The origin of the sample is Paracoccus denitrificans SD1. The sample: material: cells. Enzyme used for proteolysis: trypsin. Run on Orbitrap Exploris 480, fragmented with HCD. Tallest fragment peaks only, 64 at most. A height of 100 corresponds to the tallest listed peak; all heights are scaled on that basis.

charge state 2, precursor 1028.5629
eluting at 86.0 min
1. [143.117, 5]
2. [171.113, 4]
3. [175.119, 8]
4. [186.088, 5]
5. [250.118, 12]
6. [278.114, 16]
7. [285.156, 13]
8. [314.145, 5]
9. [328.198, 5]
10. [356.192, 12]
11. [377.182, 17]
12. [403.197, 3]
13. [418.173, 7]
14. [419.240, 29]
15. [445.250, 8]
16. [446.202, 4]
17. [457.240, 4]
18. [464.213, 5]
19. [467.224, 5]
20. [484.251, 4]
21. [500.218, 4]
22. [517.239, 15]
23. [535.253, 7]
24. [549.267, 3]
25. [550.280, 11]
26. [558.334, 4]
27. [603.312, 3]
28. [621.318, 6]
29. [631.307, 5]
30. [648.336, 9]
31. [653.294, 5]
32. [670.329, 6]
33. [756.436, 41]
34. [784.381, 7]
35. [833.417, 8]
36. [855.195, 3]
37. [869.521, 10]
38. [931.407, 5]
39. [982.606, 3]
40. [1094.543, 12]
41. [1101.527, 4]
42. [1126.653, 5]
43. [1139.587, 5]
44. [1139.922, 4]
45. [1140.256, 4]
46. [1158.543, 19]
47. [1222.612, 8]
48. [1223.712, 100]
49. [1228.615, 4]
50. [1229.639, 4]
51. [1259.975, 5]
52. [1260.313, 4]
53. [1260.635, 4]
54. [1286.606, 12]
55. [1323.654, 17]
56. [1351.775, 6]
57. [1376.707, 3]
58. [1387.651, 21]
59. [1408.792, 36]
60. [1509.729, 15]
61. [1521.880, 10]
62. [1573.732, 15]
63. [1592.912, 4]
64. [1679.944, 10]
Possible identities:
* NYVSALGQPGSIIPTLGVNR, 0.99
Modified residues: none | Chemical formula: C91H150N26O28 | Calculated mass: 2055.1113 Da | Precursor mass error: -0.0 ppm | Intensity explained: 53% | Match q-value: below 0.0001 | Protein match: Peptidase inhibitor I78 family protein (Pden_2623, A1B5B6) | Protein positions: 75-94 | Protein's organism: Paracoccus denitrificans | Residues whose order the peaks leave open: N1-Y2, G10-S11, P14-T15, G17-N19
Labelled peaks:
1223.712 → y12
756.436 → y7
1408.792 → y14
377.182 → b3
278.114 → b2
517.239 → b5-H2O
250.118 → a2
1521.880 → y15
1679.944 → y17
869.521 → y8
648.336 → b6
445.250 → y4
175.119 → y1
833.417 → b8
535.253 → b5
1351.775 → y13
1126.653 → y11
464.213 → b4
631.307 → b6-NH3
186.088 → int GQ
1592.912 → y16
446.202 → b4-H2O
558.334 → y5
982.606 → y9
Probably mixed in: GLNAQWTQGGLM[Oxidation]YAMPFR/2 at m/z 1028.99, with b2 171.113, b3 285.156, b4 356.192, y3 419.240, b5 484.251, y4 550.280, y5 621.318, b6 670.329, y6 784.381, y9 1101.527, y10 1158.543, y11 1286.606, y12 1387.651, y13 1573.732